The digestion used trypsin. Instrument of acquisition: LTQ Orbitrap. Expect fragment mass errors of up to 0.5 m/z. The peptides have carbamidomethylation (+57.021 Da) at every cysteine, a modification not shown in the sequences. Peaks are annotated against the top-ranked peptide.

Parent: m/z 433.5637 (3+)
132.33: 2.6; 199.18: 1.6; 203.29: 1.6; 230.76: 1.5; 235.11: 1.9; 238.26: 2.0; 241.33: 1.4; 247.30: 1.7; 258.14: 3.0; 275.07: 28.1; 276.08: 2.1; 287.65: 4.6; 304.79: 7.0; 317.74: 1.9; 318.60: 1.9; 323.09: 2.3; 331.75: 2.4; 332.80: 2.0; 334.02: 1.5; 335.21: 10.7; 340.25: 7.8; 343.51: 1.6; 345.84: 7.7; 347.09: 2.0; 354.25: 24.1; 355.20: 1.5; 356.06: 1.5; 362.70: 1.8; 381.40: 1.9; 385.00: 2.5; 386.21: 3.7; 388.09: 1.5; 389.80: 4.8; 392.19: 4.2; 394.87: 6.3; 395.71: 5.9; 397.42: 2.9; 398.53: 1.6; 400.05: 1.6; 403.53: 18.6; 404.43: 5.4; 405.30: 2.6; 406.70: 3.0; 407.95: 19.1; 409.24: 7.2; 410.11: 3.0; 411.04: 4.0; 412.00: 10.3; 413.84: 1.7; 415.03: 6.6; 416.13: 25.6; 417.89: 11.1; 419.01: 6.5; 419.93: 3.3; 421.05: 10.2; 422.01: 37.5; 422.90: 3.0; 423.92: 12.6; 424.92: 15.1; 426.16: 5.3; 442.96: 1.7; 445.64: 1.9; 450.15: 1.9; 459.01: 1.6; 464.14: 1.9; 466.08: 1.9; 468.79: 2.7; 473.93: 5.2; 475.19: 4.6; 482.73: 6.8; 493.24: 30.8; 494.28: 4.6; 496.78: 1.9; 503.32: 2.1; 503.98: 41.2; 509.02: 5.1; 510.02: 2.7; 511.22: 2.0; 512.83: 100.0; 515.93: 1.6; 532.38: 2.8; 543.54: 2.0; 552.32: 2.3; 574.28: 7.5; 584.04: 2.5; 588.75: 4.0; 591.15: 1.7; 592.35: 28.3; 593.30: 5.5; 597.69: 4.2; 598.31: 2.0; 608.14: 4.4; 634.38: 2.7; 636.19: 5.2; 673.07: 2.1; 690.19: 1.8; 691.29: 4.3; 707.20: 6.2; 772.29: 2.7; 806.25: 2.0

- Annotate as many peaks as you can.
  335.21 y3, 493.24 y5, 592.35 y6, 512.83 y10^2, 275.07 b2, 608.14 b5, 707.20 b6, 403.53 b7^2, 503.98 y10-H2O^2, 354.25 b6^2 or b3-H2O, 494.28 y5+i, 593.30 y6+i

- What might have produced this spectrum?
  NCPHVVVGTPGR[Label:13C(6)] (99%)

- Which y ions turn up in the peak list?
  y3, y5, y6 and y10.

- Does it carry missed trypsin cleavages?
  No, none.

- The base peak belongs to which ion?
  Ion: y10^2. m/z: 512.83. Corresponds to the last 10 residues (PHVVVGTPGR), charge 2+.